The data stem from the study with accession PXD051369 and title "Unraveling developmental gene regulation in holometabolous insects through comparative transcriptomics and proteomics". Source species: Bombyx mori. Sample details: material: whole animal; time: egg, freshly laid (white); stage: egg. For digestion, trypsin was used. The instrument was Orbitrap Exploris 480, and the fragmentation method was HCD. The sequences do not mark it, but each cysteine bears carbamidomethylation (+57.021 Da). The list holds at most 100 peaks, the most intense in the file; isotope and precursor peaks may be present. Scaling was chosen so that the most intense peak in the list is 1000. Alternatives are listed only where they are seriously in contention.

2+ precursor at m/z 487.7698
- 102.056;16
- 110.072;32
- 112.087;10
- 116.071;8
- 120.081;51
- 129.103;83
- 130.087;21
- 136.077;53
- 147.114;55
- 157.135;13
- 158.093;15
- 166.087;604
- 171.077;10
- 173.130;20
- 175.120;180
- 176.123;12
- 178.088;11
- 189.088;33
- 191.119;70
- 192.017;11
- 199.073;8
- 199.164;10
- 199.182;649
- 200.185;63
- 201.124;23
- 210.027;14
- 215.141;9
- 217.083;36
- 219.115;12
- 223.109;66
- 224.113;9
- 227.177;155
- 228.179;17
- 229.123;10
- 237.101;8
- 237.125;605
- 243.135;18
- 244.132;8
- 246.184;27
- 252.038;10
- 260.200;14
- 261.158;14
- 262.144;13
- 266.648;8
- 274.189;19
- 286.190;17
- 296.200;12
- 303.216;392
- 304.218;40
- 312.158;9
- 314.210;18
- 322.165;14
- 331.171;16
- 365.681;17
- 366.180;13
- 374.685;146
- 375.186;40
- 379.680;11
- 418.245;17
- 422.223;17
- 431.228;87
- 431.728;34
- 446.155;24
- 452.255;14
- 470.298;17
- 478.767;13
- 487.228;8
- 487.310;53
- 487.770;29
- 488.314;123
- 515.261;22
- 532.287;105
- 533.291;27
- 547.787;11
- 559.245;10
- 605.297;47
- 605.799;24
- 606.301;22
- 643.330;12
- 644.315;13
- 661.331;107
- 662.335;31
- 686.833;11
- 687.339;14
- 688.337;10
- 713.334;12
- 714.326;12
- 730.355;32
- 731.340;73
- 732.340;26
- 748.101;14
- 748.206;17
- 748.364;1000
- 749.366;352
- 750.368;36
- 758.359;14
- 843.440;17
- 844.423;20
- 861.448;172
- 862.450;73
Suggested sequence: LLSENDKR (0.99)
Mods: none
Molecular formula: C40H71N13O15
Theoretical neutral mass: 973.5193 Da
Error: +5.9 ppm
Share of listed intensity explained: 65%
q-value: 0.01
Residues whose order the peaks leave open: none
What each peak is: 102.056 = immonium E, 112.087 = immonium R-17, 158.093 = y1-17, 173.130 = internal-LS-28, 175.120 = y1, 176.123 = y1 iso1, 189.088 = internal-SE-28, 199.073 = internal-SE-18, 199.182 = a2, 200.185 = a2 iso1, 201.124 = internal-LS, 217.083 = internal-SE, 227.177 = b2, 228.179 = b2 iso1, 244.132 = internal-DK, 266.648 = y4(2+), 286.190 = y2-17, 296.200 = b3-18, 303.216 = y2, 304.218 = y2 iso1, 314.210 = b3, 322.165 = y5-18(2+), 331.171 = y5(2+), 365.681 = y6-18(2+), 366.180 = y6-18(2+) iso1, 374.685 = y6(2+), 375.186 = y6(2+) iso1, 418.245 = y3, 422.223 = y7-18(2+), 431.228 = y7(2+), 431.728 = y7(2+) iso1, 446.155 = internal-SEND, 478.767 = precursor-18(2+), 487.770 = precursor(2+), 515.261 = y4-17, 532.287 = y4, 533.291 = y4 iso1, 661.331 = y5, 662.335 = y5 iso1, 730.355 = y6-18, 731.340 = y6-17, 732.340 = y6-17 iso1, 748.364 = y6, 749.366 = y6 iso1, 750.368 = y6 iso2, 843.440 = y7-18, 844.423 = y7-17, 861.448 = y7, 862.450 = y7 iso1